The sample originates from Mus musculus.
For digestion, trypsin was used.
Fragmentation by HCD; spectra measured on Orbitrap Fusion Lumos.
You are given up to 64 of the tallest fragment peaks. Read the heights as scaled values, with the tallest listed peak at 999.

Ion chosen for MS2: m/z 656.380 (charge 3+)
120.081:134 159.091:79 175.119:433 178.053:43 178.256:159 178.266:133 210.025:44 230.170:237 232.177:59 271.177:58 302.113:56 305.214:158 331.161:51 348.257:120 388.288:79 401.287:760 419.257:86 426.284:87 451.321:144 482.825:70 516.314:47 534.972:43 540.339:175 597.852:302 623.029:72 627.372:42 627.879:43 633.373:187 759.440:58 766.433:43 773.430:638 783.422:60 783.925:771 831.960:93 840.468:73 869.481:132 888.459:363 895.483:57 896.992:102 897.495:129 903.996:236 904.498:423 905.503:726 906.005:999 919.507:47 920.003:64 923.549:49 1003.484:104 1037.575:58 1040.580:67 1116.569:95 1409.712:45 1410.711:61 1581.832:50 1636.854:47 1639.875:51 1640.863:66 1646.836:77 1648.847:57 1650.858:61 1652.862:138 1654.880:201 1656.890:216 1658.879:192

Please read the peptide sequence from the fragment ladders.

The precursor sits at m/z 656.380 with charge 3+, so the neutral mass is 1966.118 Da.

Stepping through the y ions from the C-terminus, beginning from water plus a proton (19.018):
y1 175.119: +156.101 = R
y3 401.287: +226.168 = a gap consistent with L/I + L/I
y4 516.314: +115.027 = D
y6 773.430: +257.116 = maybe A + W, or E + Q; order not shown
y7 888.459: +115.029 = D
y8 1003.484: +115.025 = D
y9 1116.569: +113.085 = L/I
Interval from the last y ion to the full peptide (MH+): 850.56 = maybe K(+304.21) + N, after taking off the terminal +304.21; order not shown

Reading, N- to C-terminus: [850.56 Da]LDD[257.116 Da]D[226.168 Da]R (unresolved stretches are given as masses). L stands for leucine or isoleucine, which have the same mass.

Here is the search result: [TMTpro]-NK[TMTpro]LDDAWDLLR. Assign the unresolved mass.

- [TMTpro]-NK[TMTpro]: calculated 850.552, observed 850.56
- AW: calculated 257.116, observed 257.116
- LL: calculated 226.168, observed 226.168
Peptide mass: 1966.113 Da (calculated).

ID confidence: near certain
Peak assignments: 159.091 is imm W, 175.119 is y1, 271.177 is y2-NH3, 302.113 is internal WD, 305.214 is cleaved tag, 401.287 is y3, 419.257 is b1, 426.284 is b2²⁺, 482.825 is b3²⁺, 516.314 is y4, 540.339 is b4²⁺, 597.852 is b5²⁺, 633.373 is b6²⁺, 766.433 is y10-NH3²⁺, 773.430 is y6, 783.925 is b8²⁺, 831.960 is b9-NH3²⁺, 840.468 is b9²⁺, 888.459 is y7, 1003.484 is y8, 1116.569 is y9